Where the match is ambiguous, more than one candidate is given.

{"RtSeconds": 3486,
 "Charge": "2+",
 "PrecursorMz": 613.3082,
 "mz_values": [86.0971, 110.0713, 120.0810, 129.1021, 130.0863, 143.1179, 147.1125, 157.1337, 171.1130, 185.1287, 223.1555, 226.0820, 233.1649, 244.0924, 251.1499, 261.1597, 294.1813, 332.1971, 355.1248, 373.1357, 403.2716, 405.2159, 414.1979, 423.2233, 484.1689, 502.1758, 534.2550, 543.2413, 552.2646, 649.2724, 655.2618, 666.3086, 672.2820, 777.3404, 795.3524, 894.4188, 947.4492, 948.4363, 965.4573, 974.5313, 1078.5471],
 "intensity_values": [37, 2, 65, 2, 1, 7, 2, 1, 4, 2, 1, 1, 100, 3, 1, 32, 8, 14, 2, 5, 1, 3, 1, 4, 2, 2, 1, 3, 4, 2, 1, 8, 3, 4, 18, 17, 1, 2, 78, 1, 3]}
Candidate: FIAVENEEFK (99%)
Calculated mass: 1224.6027 Da; Precursor mass error: -0.7 ppm; Bonds covered: 9 of 9; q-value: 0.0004
Assigned peaks: 86.0971 [imm(L/I)], 120.0810 [imm(F)], 129.1021 [y1-H2O], 130.0863 [y1-NH3], 143.1179 [AV-CO internal], 147.1125 [y1], 157.1337 [IA-CO internal], 171.1130 [AV internal], 185.1287 [IA internal], 226.0820 [EN-H2O internal], 233.1649 [a2], 244.0924 [EN internal], 261.1597 [b2], 294.1813 [y2], 332.1971 [b3], 355.1248 [ENE-H2O internal], 373.1357 [ENE internal], 405.2159 [y3-H2O], 414.1979 [AVEN internal], 423.2233 [y3], 502.1758 [ENEE internal], 534.2550 [y4-H2O], 552.2646 [y4], 666.3086 [y5], 777.3404 [y6-H2O], 795.3524 [y6], 894.4188 [y7], 947.4492 [y8-H2O], 948.4363 [y8-NH3], 965.4573 [y8], 1078.5471 [y9]

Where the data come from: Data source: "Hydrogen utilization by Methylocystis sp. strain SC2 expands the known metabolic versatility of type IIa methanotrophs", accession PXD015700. The sample was prepared from Methylocystis hydrogenophila. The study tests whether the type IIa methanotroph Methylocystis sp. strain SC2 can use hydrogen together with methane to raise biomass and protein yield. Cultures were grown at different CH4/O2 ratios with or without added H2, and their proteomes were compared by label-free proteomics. Sample conditions: strain: SC2; material: cells. For digestion, trypsin was used. Spectra were acquired on Q Exactive.